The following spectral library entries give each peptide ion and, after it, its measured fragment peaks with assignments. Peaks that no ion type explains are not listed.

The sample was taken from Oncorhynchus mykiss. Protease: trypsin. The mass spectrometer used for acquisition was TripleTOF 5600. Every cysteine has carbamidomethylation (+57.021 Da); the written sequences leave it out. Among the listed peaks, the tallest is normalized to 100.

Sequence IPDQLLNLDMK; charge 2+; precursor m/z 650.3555
278.150 [68] y2
326.176 [18] b3
341.143 [36] int. PDQ
393.177 [41] y3
454.230 [56] b4
506.270 [27] y4
567.312 [34] b5
593.807 [67] y10++
620.306 [59] y5
733.388 [54] y6
846.489 [24] y7
890.494 [13] b8-NH3
907.523 [14] b8
957.509 [22] y8-NH3
974.544 [22] y8
1022.559 [27] b9
1089.570 [100] y9
1186.595 [27] y10
Match probability: 0.99

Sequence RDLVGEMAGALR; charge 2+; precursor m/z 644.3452
255.107 [1] b2-NH3
271.176 [1] y2-NH3
272.136 [1] b2
618.337 [3] y6
635.344 [1] precursor-H2O++
653.327 [2] b6-NH3
670.352 [3] b6
773.396 [1] a7
801.400 [2] b7
804.402 [4] y8
903.455 [2] y9
929.461 [3] b9
972.487 [3] a10
1000.487 [6] b10
1016.547 [6] y10
1085.580 [4] a11
1113.556 [2] b11
1131.592 [6] y11
1287.683 [100] precursor
Match probability: 0.99

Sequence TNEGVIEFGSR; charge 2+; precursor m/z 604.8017
216.095 [18] b2
319.167 [18] y3
327.133 [7] b3-H2O
385.130 [18] b4-NH3
449.211 [10] y4-NH3
466.234 [21] y4
484.209 [16] b5-NH3
501.235 [11] b5
595.275 [65] y5
595.794 [10] precursor-H2O++
708.365 [89] y6
846.435 [7] y8-H2O
864.453 [65] y8
975.505 [17] y9-H2O
993.500 [100] y9
1107.555 [3] y10
Match probability: 0.99